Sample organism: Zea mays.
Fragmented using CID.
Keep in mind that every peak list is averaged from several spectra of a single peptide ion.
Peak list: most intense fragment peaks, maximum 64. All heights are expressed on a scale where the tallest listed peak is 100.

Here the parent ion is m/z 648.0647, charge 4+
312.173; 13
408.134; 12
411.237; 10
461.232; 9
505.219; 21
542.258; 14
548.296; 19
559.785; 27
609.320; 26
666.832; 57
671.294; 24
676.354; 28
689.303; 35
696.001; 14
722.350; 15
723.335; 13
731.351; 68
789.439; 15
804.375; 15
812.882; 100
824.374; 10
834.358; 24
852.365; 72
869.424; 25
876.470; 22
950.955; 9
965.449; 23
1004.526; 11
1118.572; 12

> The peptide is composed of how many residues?
The peptide is 21 residues long.

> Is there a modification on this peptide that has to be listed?
No, there is none to report.

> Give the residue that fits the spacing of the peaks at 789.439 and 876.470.
A gap of 87.031 fits serine (S), residue mass 87.032.

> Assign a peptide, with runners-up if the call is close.
LEFDPSYIYEDVNQSIQHVHR
Probability correct: 0.99

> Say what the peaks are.
y2 (312.173) | int YED (408.134) | y3 (411.237) | int PSYI (461.232) | b4 (505.219) | y13^3 (542.258) | y4 (548.296) | y9^2 (559.785) | y10^2 (609.320) | y11^2 (666.832) | b6-H2O (671.294) | y5 (676.354) | b6 (689.303) | y12-H2O^2 (722.350) | y12^2 (731.351) | y6 (789.439) | y13-NH3^2 (804.375) | y13^2 (812.882) | a7 (824.374) | b7-H2O (834.358) | b7 (852.365) | y14^2 (869.424) | y7 (876.470) | y15^2 (950.955) | b8 (965.449) | y8 (1004.526) | y9 (1118.572)

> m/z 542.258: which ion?
The ion y13^3 gives the peak at m/z 542.258; it corresponds to the last 13 residues (YEDVNQSIQHVHR), charge 3+.

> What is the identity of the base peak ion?
The signal at m/z 812.882 corresponds to y13^2, namely the last 13 residues (YEDVNQSIQHVHR), charge 2+.

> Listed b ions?
b4, b6, b7 and b8.